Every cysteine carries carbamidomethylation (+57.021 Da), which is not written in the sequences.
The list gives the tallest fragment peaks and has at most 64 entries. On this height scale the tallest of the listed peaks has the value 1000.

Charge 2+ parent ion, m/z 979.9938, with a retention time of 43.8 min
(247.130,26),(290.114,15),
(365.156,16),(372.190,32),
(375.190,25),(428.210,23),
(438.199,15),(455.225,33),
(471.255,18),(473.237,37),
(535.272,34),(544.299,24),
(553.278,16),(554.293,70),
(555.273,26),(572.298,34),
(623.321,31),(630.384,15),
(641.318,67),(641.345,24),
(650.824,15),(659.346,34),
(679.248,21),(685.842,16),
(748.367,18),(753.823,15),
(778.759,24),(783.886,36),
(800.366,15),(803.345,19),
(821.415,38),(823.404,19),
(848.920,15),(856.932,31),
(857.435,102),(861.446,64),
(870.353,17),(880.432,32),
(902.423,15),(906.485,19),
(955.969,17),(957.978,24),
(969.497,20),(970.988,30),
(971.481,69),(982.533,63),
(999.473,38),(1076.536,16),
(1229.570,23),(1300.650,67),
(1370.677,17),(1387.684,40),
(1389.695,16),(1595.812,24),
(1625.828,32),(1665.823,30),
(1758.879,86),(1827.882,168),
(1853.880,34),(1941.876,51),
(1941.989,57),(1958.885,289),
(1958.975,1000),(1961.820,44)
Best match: SIGNTVSPQDVMNKLGADI
Probability: 0.99
Competing matches: none
Calculated monoisotopic mass: 1957.9779 Da | Species: Escherichia coli | Observed mass: 1957.973 Da
Peaks accounted for: 247.130 is y2, 372.190 is b4, 375.190 is y4, 455.225 is b5-18, 473.237 is b5, 554.293 is b6-18, 555.273 is b6-17, 572.298 is b6, 641.318 is b7-18, 650.824 is y12^2, 659.346 is b7, 685.842 is y13-17^2, 783.886 is b15-18^2, 821.415 is b16^2, 856.932 is b17^2, 861.446 is y8, 970.988 is p-18^2, 971.481 is p-17^2, 999.473 is b10, 1229.570 is b12, 1300.650 is y12, 1370.677 is y13-17, 1387.684 is y13, 1758.879 is y17, 1827.882 is b18, 1958.975 is p

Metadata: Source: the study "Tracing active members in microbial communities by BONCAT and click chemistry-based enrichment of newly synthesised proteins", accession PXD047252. The study's record names Saccharomyces cerevisiae and Escherichia coli str. K-12 substr. W3110. Conditions of this sample: extract: newly synthesised protein eluate (amino acid-blocked streptavidin beads). The protein sample was treated with trypsin for digestion. Tandem mass spectra were obtained on Bruker Daltonics timsTOF series.